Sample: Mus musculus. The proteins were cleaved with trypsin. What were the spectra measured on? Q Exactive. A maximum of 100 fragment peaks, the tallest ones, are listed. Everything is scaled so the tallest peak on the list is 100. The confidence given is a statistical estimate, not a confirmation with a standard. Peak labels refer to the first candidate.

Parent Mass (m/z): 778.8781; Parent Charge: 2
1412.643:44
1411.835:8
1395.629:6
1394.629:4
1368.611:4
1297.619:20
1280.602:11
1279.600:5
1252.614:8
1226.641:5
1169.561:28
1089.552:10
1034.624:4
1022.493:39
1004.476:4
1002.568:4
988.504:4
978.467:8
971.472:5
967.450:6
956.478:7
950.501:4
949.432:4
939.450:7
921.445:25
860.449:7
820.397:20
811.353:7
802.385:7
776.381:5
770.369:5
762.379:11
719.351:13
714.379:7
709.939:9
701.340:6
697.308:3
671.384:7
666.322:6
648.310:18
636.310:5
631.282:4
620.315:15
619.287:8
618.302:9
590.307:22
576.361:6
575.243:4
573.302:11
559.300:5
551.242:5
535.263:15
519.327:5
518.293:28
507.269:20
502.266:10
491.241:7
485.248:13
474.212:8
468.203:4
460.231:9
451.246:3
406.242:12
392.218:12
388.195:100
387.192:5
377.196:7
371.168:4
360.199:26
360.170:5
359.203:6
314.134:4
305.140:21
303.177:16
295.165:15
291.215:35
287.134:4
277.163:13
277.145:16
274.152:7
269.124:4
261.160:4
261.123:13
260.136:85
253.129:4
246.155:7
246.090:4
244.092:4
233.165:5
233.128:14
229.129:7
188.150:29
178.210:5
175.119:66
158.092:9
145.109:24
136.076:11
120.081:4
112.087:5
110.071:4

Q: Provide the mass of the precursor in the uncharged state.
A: 1555.742 Da = 2 × (m/z − 1.00728).

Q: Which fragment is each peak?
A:
175.119 → y1 +R
246.155 → y2 +A
377.196 → y3 +M
491.241 → y4 +N
590.307 → y5 +V
719.351 → y6 +E
820.397 → y7 +T
921.445 → y8 +T
1022.493 → y9 +T
1169.561 → y10 +F
1297.619 → y11 +Q
260.136 → b1 +[+144.1021]-D
388.195 → b2 +Q
535.263 → b3 +F
636.310 → b4 +T
967.450 → b7 +TTE
158.092 → y1-NH3
229.129 → y2-NH3
360.170 → y3-NH3
474.212 → y4-NH3
701.340 → y6-H2O
802.385 → y7-H2O
1004.476 → y9-H2O
1279.600 → y11-H2O
1280.602 → y11-NH3
371.168 → b2-NH3
618.302 → b4-H2O
619.287 → b4-NH3
949.432 → b7-H2O
360.199 → a2
507.269 → a3
939.450 → a7
770.369 → p-NH3^2
246.090 → int NM
112.087 → imm. R-NH3
120.081 → imm. F
145.109 → tag ion

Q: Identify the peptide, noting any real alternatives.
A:
1. [+144.1021]-DQFTTTEVNMAR (prob. 99%)